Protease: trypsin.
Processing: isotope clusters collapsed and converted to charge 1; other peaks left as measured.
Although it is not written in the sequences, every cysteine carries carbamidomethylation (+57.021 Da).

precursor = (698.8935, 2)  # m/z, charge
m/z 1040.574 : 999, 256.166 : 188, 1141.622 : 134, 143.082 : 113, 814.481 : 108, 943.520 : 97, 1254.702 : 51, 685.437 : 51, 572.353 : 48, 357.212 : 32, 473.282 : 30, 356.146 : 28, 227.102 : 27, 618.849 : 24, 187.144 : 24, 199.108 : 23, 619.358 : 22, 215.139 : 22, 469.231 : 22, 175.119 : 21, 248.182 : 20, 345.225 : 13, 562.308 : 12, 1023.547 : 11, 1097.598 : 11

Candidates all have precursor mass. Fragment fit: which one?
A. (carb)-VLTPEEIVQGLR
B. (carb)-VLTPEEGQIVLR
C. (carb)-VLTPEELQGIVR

A; (carb)-VLTPEEIVQGLR. Match counts for b and y ions: 13 for A, 10 for B and 11 for C.

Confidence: 85%
Assigned peaks: 143.082: b1+ | 175.119: y1+ | 187.144: internal-LT-CO | 199.108: internal-TP | 215.139: internal-LT | 227.102: internal-PE | 256.166: b2+ | 345.225: y3+ | 356.146: internal-PEE | 357.212: b3+ | 469.231: internal-PEEI | 473.282: y4+ | 562.308: y10-H2O++ | 572.353: y5+ | 618.849: y11-H2O++ | 685.437: y6+ | 814.481: y7+ | 943.520: y8+ | 1023.547: y9-NH3+ | 1040.574: y9+ | 1141.622: y10+ | 1254.702: y11+